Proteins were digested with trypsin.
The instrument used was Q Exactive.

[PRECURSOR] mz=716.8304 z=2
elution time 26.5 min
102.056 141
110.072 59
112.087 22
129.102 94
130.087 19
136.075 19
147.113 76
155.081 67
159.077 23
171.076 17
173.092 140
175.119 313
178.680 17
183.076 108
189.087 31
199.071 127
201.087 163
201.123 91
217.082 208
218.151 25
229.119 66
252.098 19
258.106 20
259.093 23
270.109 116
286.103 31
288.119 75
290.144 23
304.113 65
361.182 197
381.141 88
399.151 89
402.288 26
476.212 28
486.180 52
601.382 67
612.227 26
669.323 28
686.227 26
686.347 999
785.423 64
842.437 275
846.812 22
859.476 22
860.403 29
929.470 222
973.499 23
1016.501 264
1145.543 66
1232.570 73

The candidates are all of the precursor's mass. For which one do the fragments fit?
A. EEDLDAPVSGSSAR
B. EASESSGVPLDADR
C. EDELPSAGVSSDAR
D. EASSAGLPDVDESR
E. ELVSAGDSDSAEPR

Answer: B (EASESSGVPLDADR). Matched ions (b and y): 2 for A, 13 for B, 2 for C, 5 for D and 1 for E.

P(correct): 99%
Ions assigned: y1 = 175.119, y2 = 290.144, y3 = 361.182, y4 = 476.212, y6 = 686.347, y7 = 785.423, y8 = 842.437, y9 = 929.470, y10 = 1016.501, y11 = 1145.543, y12 = 1232.570, b2 = 201.087, b3 = 288.119, y6-NH3 = 669.323, b2-H2O = 183.076, b3-H2O = 270.109, b4-H2O = 399.151, b5-H2O = 486.180, a1 = 102.056, a2 = 173.092, AS internal = 159.077, SE-CO internal = 189.087, SE-H2O internal = 199.071, LD-CO internal = 201.123, SE internal = 217.082, LD internal = 229.119, SES-H2O internal = 286.103, SES internal = 304.113, imm(R-NH3) = 112.087